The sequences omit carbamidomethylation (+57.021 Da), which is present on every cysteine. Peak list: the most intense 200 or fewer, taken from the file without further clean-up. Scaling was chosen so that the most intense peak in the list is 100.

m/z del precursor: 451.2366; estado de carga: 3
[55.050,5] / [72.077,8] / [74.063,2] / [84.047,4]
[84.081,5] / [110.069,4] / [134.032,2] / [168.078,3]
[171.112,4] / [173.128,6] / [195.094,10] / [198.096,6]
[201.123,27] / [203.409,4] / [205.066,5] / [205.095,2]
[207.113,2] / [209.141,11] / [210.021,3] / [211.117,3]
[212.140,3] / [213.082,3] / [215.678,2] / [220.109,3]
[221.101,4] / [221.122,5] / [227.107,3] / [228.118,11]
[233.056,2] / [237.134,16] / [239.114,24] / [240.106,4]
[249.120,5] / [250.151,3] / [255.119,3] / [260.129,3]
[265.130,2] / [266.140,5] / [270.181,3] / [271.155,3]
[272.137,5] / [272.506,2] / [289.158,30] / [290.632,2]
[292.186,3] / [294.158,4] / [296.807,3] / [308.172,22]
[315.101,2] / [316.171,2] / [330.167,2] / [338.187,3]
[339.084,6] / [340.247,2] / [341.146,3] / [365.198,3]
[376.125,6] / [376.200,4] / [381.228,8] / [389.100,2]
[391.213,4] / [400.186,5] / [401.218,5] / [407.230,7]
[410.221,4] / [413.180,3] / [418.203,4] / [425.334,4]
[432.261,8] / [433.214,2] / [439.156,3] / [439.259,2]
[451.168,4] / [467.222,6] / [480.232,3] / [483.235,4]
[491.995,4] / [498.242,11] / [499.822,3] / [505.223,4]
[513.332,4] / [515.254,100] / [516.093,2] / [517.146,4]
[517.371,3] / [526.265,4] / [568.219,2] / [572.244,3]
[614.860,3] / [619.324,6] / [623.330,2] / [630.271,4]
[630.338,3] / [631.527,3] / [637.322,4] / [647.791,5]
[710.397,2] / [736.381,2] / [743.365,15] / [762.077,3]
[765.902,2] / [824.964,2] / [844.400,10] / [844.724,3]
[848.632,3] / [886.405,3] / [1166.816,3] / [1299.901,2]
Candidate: TVAVHTLDPENR
Reliability: 99%
Intensity explained: 40%
Bonds covered: 7 of 11
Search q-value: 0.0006
Source protein: Complement C3 (C3, A0ABI8ASK7)
Position in protein: 942-953
Organism: Felis catus
Measured neutral mass: 1350.688 Da
Ions assigned: H immonium 110.069; a2 173.128; b2 201.123; int(VAV) 270.181; y2-NH3 272.137; y2 289.158; int(AVH) 308.172; int(TLD) 330.167; int(PEN) 341.146; y3-H2O 400.186; b8-H2O 2+ 410.221; y3 418.203; int(HTLD) 467.222; y4 515.254; y5 630.271; y6 743.365; y7 844.400

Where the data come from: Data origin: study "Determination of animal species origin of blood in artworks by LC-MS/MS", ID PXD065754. Experimental condition: extract: tryptic peptide digest. The digesting enzyme was trypsin. MS instrument: timsTOF HT.